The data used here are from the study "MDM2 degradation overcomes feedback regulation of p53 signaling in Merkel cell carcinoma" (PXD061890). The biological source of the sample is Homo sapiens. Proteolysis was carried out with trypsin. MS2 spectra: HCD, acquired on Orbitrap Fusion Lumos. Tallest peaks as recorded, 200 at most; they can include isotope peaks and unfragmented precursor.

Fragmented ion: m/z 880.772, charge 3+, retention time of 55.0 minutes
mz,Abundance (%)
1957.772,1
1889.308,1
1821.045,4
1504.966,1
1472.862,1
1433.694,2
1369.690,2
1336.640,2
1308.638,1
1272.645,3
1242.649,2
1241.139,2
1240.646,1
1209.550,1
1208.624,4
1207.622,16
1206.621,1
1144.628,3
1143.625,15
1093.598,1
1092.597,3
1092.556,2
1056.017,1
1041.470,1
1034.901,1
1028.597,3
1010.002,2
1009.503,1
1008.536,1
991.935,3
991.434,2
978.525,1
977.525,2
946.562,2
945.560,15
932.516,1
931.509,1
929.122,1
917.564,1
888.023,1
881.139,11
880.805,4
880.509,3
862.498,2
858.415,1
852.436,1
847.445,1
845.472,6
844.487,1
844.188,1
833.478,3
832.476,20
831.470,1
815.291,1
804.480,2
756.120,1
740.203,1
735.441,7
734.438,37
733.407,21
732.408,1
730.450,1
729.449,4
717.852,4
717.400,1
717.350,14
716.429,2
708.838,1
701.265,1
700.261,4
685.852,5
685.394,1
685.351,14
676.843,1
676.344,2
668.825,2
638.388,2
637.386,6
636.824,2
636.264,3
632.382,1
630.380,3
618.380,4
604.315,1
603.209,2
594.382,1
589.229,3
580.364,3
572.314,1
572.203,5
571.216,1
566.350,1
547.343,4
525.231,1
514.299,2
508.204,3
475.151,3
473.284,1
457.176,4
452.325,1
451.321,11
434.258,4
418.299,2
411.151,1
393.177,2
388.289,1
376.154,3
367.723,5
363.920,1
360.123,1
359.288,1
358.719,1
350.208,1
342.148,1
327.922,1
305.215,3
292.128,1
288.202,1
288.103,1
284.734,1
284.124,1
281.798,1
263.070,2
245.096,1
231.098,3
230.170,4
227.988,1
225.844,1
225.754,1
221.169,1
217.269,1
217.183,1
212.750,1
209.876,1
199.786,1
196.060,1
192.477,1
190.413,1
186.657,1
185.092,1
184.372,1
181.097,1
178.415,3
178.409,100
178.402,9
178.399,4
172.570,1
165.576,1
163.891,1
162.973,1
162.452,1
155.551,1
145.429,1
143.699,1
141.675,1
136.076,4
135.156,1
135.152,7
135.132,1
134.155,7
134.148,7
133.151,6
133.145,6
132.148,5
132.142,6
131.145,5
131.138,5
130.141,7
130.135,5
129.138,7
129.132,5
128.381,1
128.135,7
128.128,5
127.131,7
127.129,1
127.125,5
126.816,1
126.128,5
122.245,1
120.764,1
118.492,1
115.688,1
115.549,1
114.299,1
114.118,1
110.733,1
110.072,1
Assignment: (tmtpro)-ELADVLM(ox)DPPM(ox)DDQPGEK(tmtpro) 99%
Mods: a TMTpro tag on the N-terminus, oxidation on M7, oxidation on M11 and a TMTpro tag on K18; Chemical formula: C100[13C]14H184N22[15N]4O40S2; Monoisotopic mass: 2639.2956 Da; Intensity explained: 61%; Cleavages seen: 16 of 17; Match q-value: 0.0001; Taxon: Homo sapiens; Precursor neutral mass: 2639.294 Da; Order not shown by the fragments: P10-M11
Labelled peaks: 126.128 -> reporter; 127.125 -> reporter; 127.129 -> reporter; 127.131 -> reporter; 128.128 -> reporter; 128.135 -> reporter; 129.132 -> reporter; 129.138 -> reporter; 130.135 -> reporter; 130.141 -> reporter; 131.138 -> reporter; 131.145 -> reporter; 132.142 -> reporter; 132.148 -> reporter; 133.145 -> reporter; 133.151 -> reporter; 134.148 -> reporter; 134.155 -> reporter; 135.152 -> reporter; 135.156 -> reporter; 245.096 -> internal-PM(ox); 263.070 -> internal-M(ox)D; 284.124 -> internal-PGE; 305.215 -> tag ion; 342.148 -> internal-PPM(ox); 358.719 -> y4-18(2+); 360.123 -> internal-M(ox)DP; 367.723 -> y4(2+); 376.154 -> internal-LM(ox)D; 434.258 -> b1; 451.321 -> y1; 452.325 -> y1 13C; 457.176 -> internal-M(ox)DPP; 475.151 -> internal-PM(ox)DD; 547.343 -> b2; 572.203 -> internal-PPM(ox)DD; 580.364 -> y2; 603.209 -> internal-PM(ox)DDQ; 618.380 -> b3; 636.824 -> y9-64(2+); 637.386 -> y3; 638.388 -> y3 13C; 668.825 -> y9(2+); 685.351 -> y10-64(2+); 685.852 -> y10-64(2+) 13C; 700.261 -> internal-PPM(ox)DDQ; 701.265 -> internal-PPM(ox)DDQ 13C; 708.838 -> y10-17(2+); 716.429 -> y4-18; 717.350 -> y10(2+); 717.852 -> y10(2+) 13C; 733.407 -> b4; 734.438 -> y4; 735.441 -> y4 13C; 804.480 -> a5; 832.476 -> b5; 833.478 -> b5 13C; 844.487 -> y5-18; 845.472 -> y5-17; 862.498 -> y5; 917.564 -> a6; 945.560 -> b6; 946.562 -> b6 13C; 977.525 -> y6; 978.525 -> y6 13C; 1028.597 -> b7-64; 1092.556 -> y7; 1092.597 -> b7; 1093.598 -> b7 13C; 1143.625 -> b8-64; 1144.628 -> b8-64 13C; 1207.622 -> b8; 1208.624 -> b8 13C; 1272.645 -> y9-64; 1336.640 -> y9; 1369.690 -> y10-64; 1433.694 -> y10